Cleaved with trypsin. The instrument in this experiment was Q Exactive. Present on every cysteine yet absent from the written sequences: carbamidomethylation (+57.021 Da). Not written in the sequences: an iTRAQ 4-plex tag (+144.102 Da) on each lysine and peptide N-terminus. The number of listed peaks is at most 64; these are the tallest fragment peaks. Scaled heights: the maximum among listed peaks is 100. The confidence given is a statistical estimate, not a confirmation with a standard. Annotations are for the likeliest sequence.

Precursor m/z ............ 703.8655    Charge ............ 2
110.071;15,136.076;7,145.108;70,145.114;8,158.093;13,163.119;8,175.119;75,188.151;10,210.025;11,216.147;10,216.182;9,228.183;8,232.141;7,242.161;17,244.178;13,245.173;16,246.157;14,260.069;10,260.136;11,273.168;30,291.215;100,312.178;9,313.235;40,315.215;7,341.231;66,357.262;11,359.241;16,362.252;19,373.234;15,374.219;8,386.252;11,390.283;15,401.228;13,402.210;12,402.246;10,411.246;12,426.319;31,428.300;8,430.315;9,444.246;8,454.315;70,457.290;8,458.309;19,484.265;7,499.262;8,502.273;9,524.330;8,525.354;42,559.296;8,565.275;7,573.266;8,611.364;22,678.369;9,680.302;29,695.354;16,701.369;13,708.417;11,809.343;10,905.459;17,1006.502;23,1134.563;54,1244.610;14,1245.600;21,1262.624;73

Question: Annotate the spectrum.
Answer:
* 175.119 = y1 +R
* 402.246 = y3 +NI
* 701.369 = y6 +GQN
* 905.459 = y8 +GF
* 1006.502 = y9 +T
* 1134.563 = y11 +GA
* 273.168 = b1 +Q
* 401.228 = b3 +GA
* 502.273 = b4 +T
* 559.296 = b5 +G
* 158.093 = y1-17
* 499.262 = y4-17
* 312.178 = b2-18
* 484.265 = b4-18
* 245.173 = a1
* 373.234 = a3
* 695.354 = precursor-17^2
* 145.108 = whole tag

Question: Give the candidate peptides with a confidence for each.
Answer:
  QGATGFGQNNIR - firm

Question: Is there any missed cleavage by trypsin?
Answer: The peptide contains none.

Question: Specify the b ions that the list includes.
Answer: b1, b3, b4 and b5.

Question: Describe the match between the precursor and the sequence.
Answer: The mass error is -1.4 ppm, as the calculated m/z is 703.8665.

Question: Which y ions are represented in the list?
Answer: y1, y3, y6, y8, y9 and y11.